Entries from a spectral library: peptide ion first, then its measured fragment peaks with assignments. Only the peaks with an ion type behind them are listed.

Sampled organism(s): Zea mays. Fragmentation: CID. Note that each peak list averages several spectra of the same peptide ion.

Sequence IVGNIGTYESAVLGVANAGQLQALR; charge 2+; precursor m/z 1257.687
359.231,2753 "y3";
487.291,3390 "y4";
497.301,3575 "b5";
600.375,3050 "y5";
785.452,6080 "y7";
801.404,1784 "b8-17";
818.431,2477 "b8";
856.488,3568 "y8";
947.473,2299 "b9";
970.529,4127 "y9";
1034.507,1699 "b10";
1041.568,9999 "y10";
1140.630,2072 "y11";
1151.597,1737 "y23(2+)";
1197.656,7574 "y12";
1249.163,4040 "precursor-17(2+)";
1310.742,3425 "y13";
1317.686,2072 "b13";
1318.691,2417 "b13 isotope";
1473.785,1279 "b15"
Estimated probability: 0.99